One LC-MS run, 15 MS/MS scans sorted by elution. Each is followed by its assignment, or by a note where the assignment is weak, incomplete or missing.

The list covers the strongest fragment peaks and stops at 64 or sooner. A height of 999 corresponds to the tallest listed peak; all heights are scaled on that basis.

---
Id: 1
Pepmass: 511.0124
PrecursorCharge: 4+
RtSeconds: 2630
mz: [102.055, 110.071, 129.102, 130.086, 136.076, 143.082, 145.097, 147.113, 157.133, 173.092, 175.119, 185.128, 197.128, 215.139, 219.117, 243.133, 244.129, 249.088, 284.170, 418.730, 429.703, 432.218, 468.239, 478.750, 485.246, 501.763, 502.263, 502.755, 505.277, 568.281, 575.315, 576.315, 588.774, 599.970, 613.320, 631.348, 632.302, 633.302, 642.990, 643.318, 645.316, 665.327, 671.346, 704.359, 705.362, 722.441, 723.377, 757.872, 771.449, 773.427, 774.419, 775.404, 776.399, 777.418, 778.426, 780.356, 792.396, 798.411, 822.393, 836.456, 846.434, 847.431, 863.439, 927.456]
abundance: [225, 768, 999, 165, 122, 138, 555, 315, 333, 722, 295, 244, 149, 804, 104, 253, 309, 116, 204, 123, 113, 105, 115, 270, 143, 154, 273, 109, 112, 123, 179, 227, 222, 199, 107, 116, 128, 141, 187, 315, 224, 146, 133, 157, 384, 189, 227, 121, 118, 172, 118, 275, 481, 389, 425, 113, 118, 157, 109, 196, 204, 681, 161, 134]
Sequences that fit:
1) IEAARQELEHAELHEHK with an M+1 precursor: fairly high, 90%
Calculated monoisotopic mass: 2039.0185 Da; Intensity explained: 33%; Residues whose order the peaks leave open: A3-E7, L8-H10, E12-E15
Matched peaks: 102.055 immonium E | 110.071 immonium H | 129.102 y1-H2O | 130.086 y1-NH3 | 147.113 y1 | 215.139 a2 | 243.133 b2 | 284.170 y2 | 432.218 y7++ | 485.246 internal ARQE | 599.970 y15+++ | 642.990 y16+++ | 643.318 y16+++ 13C | 792.396 y6 | 798.411 b7 | 863.439 y7

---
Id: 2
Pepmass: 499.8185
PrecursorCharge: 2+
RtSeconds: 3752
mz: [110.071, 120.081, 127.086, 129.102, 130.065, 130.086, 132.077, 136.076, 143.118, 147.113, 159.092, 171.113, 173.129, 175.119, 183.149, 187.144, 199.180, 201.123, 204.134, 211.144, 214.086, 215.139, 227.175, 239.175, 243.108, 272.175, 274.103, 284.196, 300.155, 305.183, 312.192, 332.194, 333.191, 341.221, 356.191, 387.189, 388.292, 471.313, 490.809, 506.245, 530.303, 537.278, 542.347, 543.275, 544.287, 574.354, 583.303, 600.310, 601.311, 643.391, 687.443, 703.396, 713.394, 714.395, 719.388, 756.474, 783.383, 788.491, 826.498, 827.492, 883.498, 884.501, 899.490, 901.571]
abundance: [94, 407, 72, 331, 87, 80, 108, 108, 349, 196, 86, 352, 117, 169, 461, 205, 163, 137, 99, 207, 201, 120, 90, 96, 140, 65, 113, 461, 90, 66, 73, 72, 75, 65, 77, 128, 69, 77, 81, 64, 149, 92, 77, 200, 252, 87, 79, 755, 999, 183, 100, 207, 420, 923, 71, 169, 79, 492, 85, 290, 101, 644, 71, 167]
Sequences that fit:
1) PLTIADLKK: fairly high, 85%
Calculated monoisotopic mass: 997.6172 Da; Intensity explained: 22%; Specificity: one end was not made by the enzyme; Residues whose order the peaks leave open: A5-D6, L7-K8
Matched peaks: 129.102 y1-H2O | 130.086 y1-NH3 | 147.113 y1 | 183.149 a2 | 211.144 b2 | 284.196 a3 | 312.192 b3 | 388.292 y3 | 490.809 p-H2O++ | 574.354 y5 | 687.443 y6 | 788.491 y7 | 901.571 y8

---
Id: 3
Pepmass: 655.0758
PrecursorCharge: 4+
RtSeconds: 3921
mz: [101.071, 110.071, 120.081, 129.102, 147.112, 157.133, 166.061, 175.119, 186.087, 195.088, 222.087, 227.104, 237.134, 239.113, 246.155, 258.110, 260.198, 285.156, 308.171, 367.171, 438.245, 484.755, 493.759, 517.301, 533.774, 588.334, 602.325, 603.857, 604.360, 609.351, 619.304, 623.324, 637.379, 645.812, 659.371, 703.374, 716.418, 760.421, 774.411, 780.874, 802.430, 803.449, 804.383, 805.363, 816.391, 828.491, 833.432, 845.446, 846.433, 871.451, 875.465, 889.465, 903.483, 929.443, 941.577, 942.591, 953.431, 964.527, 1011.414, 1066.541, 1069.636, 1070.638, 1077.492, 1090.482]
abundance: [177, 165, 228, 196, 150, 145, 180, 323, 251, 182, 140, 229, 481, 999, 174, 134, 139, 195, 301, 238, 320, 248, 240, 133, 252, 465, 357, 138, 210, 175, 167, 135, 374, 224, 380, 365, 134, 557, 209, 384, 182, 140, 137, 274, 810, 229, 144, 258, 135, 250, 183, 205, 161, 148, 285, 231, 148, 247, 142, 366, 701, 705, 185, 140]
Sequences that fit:
1) VHALSIGENSVH[Carbamidomethyl]GSDAPETAAQEIK: very low, 35%
Matched peaks: 101.071 immonium Q | 110.071 immonium H | 129.102 y1-H2O | 147.112 y1 | 237.134 b2 | 260.198 y2 | 308.171 b3 | 484.755 y9-H2O++ | 493.759 y9++ | 517.301 y4 | 588.334 y5 | 659.371 y6 | 760.421 y7 | 780.874 b15++ | 816.391 b16++ | 871.451 y8-H2O | 889.465 y8 | 929.443 b18++

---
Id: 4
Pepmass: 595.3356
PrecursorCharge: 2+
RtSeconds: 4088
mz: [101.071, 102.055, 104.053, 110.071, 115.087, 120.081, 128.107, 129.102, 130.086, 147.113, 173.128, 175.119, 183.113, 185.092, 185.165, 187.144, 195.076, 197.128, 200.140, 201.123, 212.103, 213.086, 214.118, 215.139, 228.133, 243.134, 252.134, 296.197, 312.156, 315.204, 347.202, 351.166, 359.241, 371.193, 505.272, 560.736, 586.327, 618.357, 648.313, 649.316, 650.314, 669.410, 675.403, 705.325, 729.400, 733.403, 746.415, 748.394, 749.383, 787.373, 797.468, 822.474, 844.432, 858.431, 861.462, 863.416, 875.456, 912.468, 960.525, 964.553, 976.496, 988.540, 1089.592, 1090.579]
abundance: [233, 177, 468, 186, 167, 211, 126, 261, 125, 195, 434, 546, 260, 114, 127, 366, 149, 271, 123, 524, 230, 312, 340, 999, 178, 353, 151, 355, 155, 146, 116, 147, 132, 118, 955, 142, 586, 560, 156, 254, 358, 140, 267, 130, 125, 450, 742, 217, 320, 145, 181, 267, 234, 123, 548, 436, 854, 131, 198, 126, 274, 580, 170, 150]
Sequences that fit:
1) VTLEQLGTATR with an M+1 precursor: high, 99%
Calculated monoisotopic mass: 1187.6510 Da; Intensity explained: 36%; Residues whose order the peaks leave open: G7-T8, A9-T10
Matched peaks: 101.071 immonium Q | 102.055 immonium E | 173.128 a2 | 175.119 y1 | 183.113 b2-H2O | 201.123 b2 | 296.197 b3-H2O | 347.202 y3 | 371.193 internal LEQ | 505.272 y5 | 618.357 y6 | 746.415 y7 | 858.431 y8-NH3 | 875.456 y8 | 988.540 y9 | 1089.592 y10

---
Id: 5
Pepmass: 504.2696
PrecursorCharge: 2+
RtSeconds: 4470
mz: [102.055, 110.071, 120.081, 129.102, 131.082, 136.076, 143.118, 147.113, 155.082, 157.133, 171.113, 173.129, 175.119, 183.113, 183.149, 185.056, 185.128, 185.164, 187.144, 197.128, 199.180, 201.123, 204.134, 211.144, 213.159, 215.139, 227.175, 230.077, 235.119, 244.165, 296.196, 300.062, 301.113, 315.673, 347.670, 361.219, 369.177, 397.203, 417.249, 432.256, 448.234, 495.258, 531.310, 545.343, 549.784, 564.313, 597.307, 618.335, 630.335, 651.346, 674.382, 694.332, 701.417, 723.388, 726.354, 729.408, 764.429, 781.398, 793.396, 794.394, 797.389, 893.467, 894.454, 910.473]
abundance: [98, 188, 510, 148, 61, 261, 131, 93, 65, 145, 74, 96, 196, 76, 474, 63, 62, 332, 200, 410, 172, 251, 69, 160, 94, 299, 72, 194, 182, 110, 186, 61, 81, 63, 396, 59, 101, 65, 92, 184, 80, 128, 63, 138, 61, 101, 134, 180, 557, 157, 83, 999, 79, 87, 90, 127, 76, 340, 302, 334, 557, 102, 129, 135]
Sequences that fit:
1) PIAEGVHER: medium, 80%
2) LTVPM[Oxidation]FQR: very low, 5%
Matched peaks under the best match: 102.055 immonium E | 110.071 immonium H | 175.119 y1 | 183.149 a2 | 211.144 b2 | 495.258 p-H2O++ | 597.307 y5 | 726.354 y6 | 797.389 y7 | 910.473 y8

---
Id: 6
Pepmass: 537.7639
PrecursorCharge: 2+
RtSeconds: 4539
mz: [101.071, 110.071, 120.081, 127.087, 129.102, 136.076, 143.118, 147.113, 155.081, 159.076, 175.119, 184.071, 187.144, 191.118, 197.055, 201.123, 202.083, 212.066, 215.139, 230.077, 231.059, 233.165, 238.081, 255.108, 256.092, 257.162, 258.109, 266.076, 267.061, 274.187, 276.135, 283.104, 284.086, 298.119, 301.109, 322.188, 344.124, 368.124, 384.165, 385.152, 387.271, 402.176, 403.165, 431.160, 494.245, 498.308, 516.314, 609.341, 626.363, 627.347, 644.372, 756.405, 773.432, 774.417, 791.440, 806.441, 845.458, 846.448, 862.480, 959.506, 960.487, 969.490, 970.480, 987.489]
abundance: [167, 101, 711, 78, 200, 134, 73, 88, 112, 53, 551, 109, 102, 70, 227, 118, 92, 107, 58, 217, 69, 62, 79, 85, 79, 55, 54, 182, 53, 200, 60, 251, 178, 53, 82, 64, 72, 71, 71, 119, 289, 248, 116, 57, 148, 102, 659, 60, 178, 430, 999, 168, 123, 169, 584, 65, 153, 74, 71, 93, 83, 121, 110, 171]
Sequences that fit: unassigned

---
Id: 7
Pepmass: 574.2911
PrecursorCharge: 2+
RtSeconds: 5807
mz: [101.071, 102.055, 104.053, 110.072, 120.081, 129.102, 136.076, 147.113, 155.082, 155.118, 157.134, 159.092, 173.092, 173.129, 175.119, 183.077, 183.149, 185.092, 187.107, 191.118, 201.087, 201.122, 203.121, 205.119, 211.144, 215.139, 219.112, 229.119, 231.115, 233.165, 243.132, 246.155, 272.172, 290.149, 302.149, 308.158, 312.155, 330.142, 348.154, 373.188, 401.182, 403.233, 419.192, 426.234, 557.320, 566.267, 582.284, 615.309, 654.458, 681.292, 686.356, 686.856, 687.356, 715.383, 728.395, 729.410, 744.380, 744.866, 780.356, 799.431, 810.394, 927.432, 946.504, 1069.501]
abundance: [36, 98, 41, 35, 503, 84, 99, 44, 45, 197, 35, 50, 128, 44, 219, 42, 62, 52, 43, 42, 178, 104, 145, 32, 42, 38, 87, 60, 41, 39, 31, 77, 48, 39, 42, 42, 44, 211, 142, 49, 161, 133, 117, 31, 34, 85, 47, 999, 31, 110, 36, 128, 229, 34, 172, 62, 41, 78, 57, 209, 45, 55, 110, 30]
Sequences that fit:
1) EAFAIPDLDR with an M+1 precursor: high, 99%
Calculated monoisotopic mass: 1145.5717 Da; Intensity explained: 61%; Residues whose order the peaks leave open: E1-A2, P6-D7
Matched peaks: 102.055 a1 | 120.081 immonium F | 173.092 a2 | 175.119 y1 | 183.077 b2-H2O | 183.149 internal IP-CO | 191.118 internal AF-CO | 201.087 b2 | 201.122 internal DL-CO | 211.144 internal IP | 219.112 internal AF | 229.119 internal DL | 290.149 y2 | 308.158 y5++ | 330.142 b3-H2O | 348.154 b3 | 401.182 b4-H2O | 403.233 y3 | 419.192 b4 | 615.309 y5 | 728.395 y6 | 799.431 y7 | 946.504 y8

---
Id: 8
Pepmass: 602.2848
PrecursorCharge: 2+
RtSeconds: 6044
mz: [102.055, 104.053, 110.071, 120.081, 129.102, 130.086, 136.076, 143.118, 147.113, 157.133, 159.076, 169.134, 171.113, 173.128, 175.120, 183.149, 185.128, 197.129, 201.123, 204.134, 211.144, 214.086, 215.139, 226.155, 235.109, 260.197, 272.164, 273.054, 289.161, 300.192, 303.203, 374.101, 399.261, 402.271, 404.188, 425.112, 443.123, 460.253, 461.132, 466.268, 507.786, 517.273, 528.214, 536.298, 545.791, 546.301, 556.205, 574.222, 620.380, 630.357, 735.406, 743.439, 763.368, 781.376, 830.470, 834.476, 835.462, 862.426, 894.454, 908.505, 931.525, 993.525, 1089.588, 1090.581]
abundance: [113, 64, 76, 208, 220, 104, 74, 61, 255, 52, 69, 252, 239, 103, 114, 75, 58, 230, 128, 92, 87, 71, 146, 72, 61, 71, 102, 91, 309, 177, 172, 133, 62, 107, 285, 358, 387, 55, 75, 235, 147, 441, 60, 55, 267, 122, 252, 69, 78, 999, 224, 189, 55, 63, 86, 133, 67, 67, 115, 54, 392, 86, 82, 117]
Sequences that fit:
1) C[Pyro-carbamidomethyl]ETSILIDNR: medium, 75%
Matched peaks: 102.055 immonium E | 173.128 internal SI-CO | 175.120 y1 | 201.123 internal SI | 273.054 b2 | 289.161 y2 | 374.101 b3 | 404.188 y3 | 443.123 b4-H2O | 461.132 b4 | 466.268 y8++ | 517.273 y4 | 556.205 b5-H2O | 574.222 b5 | 630.357 y5 | 743.439 y6 | 830.470 y7 | 931.525 y8

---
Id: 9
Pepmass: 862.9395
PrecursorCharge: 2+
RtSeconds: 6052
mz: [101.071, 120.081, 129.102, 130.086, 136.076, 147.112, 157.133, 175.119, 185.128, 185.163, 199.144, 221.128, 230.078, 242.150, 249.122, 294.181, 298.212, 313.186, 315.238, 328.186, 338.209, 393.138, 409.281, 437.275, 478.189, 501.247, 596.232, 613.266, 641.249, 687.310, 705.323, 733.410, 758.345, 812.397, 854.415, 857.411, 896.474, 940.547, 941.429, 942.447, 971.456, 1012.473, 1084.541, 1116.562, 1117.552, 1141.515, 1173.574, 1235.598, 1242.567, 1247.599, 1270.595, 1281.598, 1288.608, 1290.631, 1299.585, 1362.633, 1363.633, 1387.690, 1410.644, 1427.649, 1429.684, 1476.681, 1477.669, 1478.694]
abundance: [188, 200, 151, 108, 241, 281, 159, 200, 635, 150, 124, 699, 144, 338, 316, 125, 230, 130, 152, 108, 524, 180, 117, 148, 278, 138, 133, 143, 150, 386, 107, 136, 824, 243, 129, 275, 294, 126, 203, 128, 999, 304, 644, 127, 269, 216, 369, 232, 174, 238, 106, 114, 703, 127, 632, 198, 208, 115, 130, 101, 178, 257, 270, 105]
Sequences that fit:
1) Q[Ammonia-loss]ILVDGGYYTEDKLK: low, 50%
Matched peaks: 129.102 y1-H2O | 130.086 y1-NH3 | 136.076 immonium Y | 147.112 y1 | 230.078 internal DGG | 328.186 internal LVD | 338.209 b3 | 393.138 internal DGGY | 409.281 a4 | 437.275 b4 | 733.410 y6 | 812.397 b8-NH3 | 854.415 p-NH3++ | 896.474 y7 | 1116.562 y9 | 1173.574 y10 | 1270.595 y11-H2O | 1288.608 y11 | 1387.690 y12

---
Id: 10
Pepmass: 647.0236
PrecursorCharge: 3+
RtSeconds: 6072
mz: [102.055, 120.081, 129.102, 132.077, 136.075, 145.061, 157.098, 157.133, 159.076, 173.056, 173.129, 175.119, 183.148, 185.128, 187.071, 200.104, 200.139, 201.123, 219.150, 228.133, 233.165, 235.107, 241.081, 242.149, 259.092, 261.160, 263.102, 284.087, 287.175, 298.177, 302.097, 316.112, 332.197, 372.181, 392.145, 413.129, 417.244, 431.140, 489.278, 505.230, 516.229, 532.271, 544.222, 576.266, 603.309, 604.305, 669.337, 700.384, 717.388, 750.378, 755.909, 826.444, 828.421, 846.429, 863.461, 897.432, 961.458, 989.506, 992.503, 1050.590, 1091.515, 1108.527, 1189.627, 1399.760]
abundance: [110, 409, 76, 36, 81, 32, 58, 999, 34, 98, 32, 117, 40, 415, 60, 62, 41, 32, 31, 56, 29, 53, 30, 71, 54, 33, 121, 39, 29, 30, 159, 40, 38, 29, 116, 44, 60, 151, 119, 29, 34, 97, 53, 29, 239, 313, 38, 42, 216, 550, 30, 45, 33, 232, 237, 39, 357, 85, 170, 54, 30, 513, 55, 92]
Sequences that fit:
1) AIGVAQPLSIYVDLHGTGK: medium, 65%
Matched peaks: 129.102 y1-H2O | 136.075 immonium Y | 157.133 a2 | 185.128 b2 | 228.133 internal GVA | 242.149 b3 | 287.175 y3-H2O | 298.177 internal PLS | 700.384 y13++ | 826.444 y8 | 989.506 y9 | 1189.627 y11 | 1399.760 y13

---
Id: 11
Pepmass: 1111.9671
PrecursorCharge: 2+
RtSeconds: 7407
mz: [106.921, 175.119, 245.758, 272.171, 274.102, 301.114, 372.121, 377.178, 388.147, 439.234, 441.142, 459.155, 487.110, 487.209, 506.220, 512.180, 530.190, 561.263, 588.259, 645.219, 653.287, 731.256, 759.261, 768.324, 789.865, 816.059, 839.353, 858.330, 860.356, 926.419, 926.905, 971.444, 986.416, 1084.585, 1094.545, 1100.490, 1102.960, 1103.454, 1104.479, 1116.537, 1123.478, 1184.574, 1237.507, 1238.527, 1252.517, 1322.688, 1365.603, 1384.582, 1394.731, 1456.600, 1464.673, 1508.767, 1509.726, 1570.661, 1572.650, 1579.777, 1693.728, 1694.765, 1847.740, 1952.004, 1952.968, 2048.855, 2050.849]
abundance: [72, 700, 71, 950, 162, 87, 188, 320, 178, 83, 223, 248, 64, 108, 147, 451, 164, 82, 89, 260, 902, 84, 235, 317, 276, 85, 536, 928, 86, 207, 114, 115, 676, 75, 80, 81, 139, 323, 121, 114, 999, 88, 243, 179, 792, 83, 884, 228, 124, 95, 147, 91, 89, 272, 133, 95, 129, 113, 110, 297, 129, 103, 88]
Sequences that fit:
1) C[Pyro-carbamidomethyl]EVSADNVLEHFADFESDR: medium, 70%
Matched peaks: 175.119 y1 | 274.102 internal SAD | 301.114 internal ADN | 372.121 b3 | 377.178 y3 | 388.147 internal SADN | 441.142 b4-H2O | 459.155 b4 | 506.220 y4 | 512.180 b5-H2O | 530.190 b5 | 645.219 b6 | 653.287 y5 | 759.261 b7 | 768.324 y6 | 789.865 y13++ | 839.353 y7 | 858.330 b8 | 926.419 y16++ | 986.416 y8 | 1102.960 p-H2O++ | 1103.454 p-NH3++ | 1123.478 y9 | 1237.507 b11 | 1252.517 y10 | 1365.603 y11 | 1384.582 b12 | 1464.673 y12 | 1570.661 b14 | 1693.728 y14

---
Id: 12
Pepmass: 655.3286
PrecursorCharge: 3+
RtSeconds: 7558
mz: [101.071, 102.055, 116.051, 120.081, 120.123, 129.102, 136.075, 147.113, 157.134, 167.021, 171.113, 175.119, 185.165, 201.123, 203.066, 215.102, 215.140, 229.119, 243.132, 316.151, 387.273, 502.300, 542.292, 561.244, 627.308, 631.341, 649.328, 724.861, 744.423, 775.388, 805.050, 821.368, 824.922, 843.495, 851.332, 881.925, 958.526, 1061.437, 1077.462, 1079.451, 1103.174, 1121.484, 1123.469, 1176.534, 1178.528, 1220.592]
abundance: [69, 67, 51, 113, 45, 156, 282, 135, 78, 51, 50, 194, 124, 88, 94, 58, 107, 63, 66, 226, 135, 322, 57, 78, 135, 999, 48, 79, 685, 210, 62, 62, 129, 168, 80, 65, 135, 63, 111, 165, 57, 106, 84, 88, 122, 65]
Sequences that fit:
1) SDLVTPEELDVIEDIVR + a sodium ion in place of a proton (+21.982 Da) (site open): fairly high, 90%
Matched peaks: 102.055 immonium E | 175.119 y1 | 201.123 internal VT | 203.066 b2 | 215.102 internal DV | 215.140 internal EL-CO | 229.119 internal DL | 243.132 internal EL | 316.151 b3 | 387.273 y3 | 502.300 y4 | 631.341 y5 | 649.328 p-H2O+++ | 724.861 y12++ | 744.423 y6 | 775.388 y13++ | 824.922 y14++ | 843.495 y7 | 958.526 y8 | 1121.484 b10

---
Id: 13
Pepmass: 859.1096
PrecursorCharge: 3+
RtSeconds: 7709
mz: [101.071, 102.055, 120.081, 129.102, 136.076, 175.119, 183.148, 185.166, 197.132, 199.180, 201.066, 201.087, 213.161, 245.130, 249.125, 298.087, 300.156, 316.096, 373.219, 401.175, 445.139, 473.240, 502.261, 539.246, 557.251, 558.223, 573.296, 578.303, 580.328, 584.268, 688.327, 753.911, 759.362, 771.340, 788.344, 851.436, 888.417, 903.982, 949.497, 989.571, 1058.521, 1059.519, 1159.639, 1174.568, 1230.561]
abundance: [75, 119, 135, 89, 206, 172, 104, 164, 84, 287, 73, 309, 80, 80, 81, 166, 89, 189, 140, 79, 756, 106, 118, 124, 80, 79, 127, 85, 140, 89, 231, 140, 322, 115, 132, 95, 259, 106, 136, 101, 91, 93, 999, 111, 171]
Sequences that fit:
1) LLPFIDLAYQGLGDGLEADAEPTR with an M+1 precursor: fairly high, 90%
Calculated monoisotopic mass: 2573.3013 Da; Intensity explained: 38%; Residues whose order the peaks leave open: P3-L12, G13-D14, G15-L16, P22-T23
Matched peaks: 101.071 immonium Q | 102.055 immonium E | 120.081 immonium F | 136.076 immonium Y | 175.119 y1 | 199.180 a2 | 300.156 internal DLA | 373.219 y3 | 473.240 internal PFID | 502.261 y4 | 573.296 y5 | 688.327 y6 | 759.362 y7 | 888.417 y8 | 1058.521 y10 | 1059.519 y10 13C | 1174.568 y22++ | 1230.561 y12

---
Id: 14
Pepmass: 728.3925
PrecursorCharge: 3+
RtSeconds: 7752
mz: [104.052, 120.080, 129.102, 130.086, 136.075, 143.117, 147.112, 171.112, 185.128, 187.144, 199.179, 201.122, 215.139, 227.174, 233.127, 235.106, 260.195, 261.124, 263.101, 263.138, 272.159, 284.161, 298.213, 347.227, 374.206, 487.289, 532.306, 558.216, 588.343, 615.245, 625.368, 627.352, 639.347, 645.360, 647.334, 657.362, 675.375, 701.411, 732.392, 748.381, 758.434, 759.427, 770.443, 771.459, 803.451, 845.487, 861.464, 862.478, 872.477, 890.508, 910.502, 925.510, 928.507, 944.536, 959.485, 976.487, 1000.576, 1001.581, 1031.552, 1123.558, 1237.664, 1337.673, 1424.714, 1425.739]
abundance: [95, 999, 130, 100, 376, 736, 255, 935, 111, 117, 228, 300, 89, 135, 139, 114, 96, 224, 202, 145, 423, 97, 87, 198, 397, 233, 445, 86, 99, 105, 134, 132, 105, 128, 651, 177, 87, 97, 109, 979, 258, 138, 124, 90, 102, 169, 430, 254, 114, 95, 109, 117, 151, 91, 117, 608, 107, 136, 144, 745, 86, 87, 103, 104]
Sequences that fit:
1) AVTPYLLSTIFDLTDGQSLK with an M+1 precursor: high, 99%
Calculated monoisotopic mass: 2181.1569 Da; Intensity explained: 75%; Residues whose order the peaks leave open: A1-V2, P4-L6, T9-I10, G16-Q17
Matched peaks: 120.080 immonium F | 129.102 y1-H2O | 130.086 y1-NH3 | 136.075 immonium Y | 143.117 a2 | 147.112 y1 | 171.112 b2 | 187.144 internal TI-CO | 199.179 internal LL-CO | 201.122 internal VT | 215.139 internal TI | 227.174 internal LL | 233.127 internal PY-CO | 235.106 internal FD-CO | 260.195 y2 | 261.124 internal PY | 263.101 internal FD | 272.159 b3 | 347.227 y3 | 374.206 internal PYL | 487.289 internal PYLL | 532.306 y5 | 627.352 b6-H2O | 645.360 b6 | 647.334 y6 | 748.381 y7 | 758.434 b7 | 861.464 y8 | 928.507 b9-H2O | 976.487 y9 | 1123.558 y10 | 1337.673 y12 | 1424.714 y13

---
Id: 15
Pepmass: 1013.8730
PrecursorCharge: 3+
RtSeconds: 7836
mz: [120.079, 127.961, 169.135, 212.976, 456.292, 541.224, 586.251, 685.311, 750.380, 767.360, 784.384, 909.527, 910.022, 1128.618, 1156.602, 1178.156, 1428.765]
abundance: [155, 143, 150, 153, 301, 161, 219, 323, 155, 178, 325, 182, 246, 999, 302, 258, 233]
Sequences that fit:
1) N[Deamidated]GENGLVVPPEDPALLAGALEAAIRDPALR: very low, 35%
2) NGEN[Deamidated]GLVVPPEDPALLAGALEAAIRDPALR: very low, 25%
Matched peaks under the best match: 456.292 y4 | 586.251 b6 | 685.311 b7 | 767.360 b8-NH3 | 784.384 b8 | 909.527 y18++ | 910.022 y18++ 13C | 1128.618 y22++ | 1178.156 y23++

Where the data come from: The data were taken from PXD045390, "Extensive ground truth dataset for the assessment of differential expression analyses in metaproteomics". Enzymatic digestion was performed using trypsin. Fragmentation was carried out by HCD, with Orbitrap Exploris 480 as the instrument.